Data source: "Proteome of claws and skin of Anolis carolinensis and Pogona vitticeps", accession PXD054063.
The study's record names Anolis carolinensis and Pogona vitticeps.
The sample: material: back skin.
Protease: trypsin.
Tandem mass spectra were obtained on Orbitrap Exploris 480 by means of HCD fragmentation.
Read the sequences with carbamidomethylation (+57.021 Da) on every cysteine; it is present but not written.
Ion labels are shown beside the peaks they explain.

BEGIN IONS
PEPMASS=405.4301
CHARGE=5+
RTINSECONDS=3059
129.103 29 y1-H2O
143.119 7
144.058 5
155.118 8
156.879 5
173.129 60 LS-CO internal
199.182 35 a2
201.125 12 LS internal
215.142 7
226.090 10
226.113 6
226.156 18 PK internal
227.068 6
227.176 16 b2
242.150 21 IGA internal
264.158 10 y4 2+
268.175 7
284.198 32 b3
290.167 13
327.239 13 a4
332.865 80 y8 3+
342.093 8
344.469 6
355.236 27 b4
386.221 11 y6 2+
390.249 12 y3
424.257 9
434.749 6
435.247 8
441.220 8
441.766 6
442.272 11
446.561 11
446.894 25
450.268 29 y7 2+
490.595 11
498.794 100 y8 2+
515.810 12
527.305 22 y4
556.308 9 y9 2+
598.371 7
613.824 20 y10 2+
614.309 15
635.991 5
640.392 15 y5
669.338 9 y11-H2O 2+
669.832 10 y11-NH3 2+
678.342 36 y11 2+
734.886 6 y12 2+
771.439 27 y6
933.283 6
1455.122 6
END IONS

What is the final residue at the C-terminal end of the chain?
Lysine (K).

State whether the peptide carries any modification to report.
No.

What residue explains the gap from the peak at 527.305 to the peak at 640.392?
The gap amounts to 113.087; the matching residue is leucine or isoleucine (L/I) at residue mass 113.084.

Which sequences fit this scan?
LIGALSIEDDPKMLHSRK (firm, 99%)

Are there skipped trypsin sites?
2, after K12 and R17.

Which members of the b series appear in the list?
b2, b3 and b4.

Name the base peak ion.
Peak at m/z 498.794, assigned y8 2+: the last 8 residues (PKMLHSRK), charge 2+.

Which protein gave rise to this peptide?
Nebulin isoform X1 (NEB, A0ABM5F1Q5, Pogona vitticeps), residues 851 to 868.